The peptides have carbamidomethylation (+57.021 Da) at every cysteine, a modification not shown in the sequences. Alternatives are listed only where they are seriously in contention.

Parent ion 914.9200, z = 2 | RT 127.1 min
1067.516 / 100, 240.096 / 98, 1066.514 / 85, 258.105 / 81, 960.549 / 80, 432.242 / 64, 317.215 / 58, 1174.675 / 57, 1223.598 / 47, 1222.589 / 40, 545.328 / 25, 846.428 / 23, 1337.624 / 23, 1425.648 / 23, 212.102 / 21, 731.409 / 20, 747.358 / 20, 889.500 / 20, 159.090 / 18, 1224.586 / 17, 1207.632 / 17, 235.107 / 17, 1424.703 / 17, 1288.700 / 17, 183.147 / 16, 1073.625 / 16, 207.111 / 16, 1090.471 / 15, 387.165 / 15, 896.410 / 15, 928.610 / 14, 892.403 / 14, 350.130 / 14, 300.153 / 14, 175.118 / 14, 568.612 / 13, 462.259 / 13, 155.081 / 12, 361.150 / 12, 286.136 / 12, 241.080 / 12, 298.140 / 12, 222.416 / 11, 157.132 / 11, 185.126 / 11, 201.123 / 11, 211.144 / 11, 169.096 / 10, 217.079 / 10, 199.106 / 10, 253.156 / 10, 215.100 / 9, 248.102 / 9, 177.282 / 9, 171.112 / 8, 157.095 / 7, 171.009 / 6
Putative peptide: EQFSDGVGYDWIDGLK
How sure: high, 99%
Error: -3.3 ppm | Share of listed intensity explained: 57% | Bond coverage: 9 of 15
Matched peaks:
- y3, 317.215
- y4, 432.242
- y5, 545.328
- y6, 731.409
- y7, 846.428
- y9, 1066.514
- y11, 1222.589
- y12, 1337.624
- b2, 258.105
- b2-H2O, 240.096
- b2-NH3, 241.080
- b3-H2O, 387.165
- internal-GV, 157.095
- internal-GL, 171.112
- internal-FS-CO, 207.111
- internal-FS, 235.107
- internal-IDG, 286.136
- internal-FSD, 350.130
- Imm-W, 159.090
- y9+i, 1067.516
- y11+i, 1223.598

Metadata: The digestion used trypsin. MS2 spectra: HCD, acquired on Q Exactive.